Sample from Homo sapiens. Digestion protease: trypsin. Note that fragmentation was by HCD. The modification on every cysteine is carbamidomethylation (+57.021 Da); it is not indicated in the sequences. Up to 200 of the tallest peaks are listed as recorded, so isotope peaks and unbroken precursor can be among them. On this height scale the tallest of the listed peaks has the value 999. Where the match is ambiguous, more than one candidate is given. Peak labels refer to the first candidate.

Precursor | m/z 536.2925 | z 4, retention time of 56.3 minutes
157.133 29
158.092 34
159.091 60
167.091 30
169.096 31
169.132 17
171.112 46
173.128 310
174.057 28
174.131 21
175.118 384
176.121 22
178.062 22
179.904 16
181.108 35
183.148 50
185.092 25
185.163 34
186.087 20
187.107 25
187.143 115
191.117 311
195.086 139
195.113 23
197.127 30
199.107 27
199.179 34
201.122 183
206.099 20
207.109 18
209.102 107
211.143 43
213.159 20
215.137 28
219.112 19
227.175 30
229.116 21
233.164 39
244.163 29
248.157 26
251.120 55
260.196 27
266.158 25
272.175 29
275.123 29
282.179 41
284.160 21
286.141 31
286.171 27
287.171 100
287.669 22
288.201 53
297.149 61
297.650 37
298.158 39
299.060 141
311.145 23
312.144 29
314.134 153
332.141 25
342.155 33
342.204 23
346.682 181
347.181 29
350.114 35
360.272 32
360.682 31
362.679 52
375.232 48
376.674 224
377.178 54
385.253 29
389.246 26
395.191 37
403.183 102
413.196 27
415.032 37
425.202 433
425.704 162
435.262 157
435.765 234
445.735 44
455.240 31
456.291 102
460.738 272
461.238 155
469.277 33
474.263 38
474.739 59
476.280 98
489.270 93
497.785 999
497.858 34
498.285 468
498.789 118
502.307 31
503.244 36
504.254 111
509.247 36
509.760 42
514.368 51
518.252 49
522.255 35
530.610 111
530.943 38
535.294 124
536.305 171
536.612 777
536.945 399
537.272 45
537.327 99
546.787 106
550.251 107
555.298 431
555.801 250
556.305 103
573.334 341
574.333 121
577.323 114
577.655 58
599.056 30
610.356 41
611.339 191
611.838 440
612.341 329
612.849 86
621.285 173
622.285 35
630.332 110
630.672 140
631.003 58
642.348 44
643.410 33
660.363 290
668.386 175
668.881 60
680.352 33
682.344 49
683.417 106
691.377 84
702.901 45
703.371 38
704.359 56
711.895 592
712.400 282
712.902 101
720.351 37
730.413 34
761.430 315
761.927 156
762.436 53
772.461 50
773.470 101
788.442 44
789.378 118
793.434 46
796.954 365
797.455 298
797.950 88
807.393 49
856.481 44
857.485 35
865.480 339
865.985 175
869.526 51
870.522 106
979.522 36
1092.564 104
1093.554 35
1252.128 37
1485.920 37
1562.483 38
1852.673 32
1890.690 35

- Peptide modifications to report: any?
  No, nothing to report.

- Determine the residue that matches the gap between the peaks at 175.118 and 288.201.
  It works out to 113.083, which fits leucine or isoleucine (L/I) (residue mass 113.084).

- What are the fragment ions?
  y8++: 497.785
y12++: 711.895
y8++ iso1: 498.285
y10++: 611.838
y9++: 555.298
y1+: 175.118
y14++: 796.954
y15++: 865.480
y10++ iso1: 612.341
y13++: 761.430
a2+: 191.117
int SL-CO: 173.128
y14++ iso1: 797.455
y12++ iso1: 712.400
b9++: 460.738
y9++ iso1: 555.801
y4+: 611.339
int SL: 201.122
y15++ iso1: 865.985
y11++: 668.386
b6+: 621.285
y13++ iso1: 761.927
b9++ iso1: 461.238
int GH: 195.086
y8++ iso2: 498.789
b8-H2O+: 789.378
y15+++: 577.323
int HA: 209.102
b5+: 550.251
y9-NH3++: 546.787
y9-NH3+: 1092.564
y9++ iso2: 556.305
int GHHA: 403.183
y12++ iso2: 712.902
y8-NH3++: 489.270
y14++ iso2: 797.950
Imm-W: 159.091
y15+++ iso1: 577.655
y2+: 288.201
b8+: 807.393
int AV: 171.112
y12-H2O++: 702.901
y15-H2O++: 856.481
y14-NH3++: 788.442
b7+: 720.351
b8-H2O++: 395.191
a5+: 522.255
b6+ iso1: 622.285
int HA-CO: 181.108
y1-NH3+: 158.092
int LL-CO: 199.179
y7++: 469.277
int FGH: 342.155
b7++: 360.682
int VS-H2O: 169.096
int LL: 227.175
int GH-CO: 167.091
int HH: 275.123
b4+: 413.196
int VS: 187.107
b6++: 311.145
y1+ iso1: 176.121
int SL-CO iso1: 174.131
int LD: 229.116
b2+: 219.112

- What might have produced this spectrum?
  AFGHHAVSLLDGGLRHWLR
Match confidence: very high

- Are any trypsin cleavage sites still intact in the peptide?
  1; cleavage was missed after R15.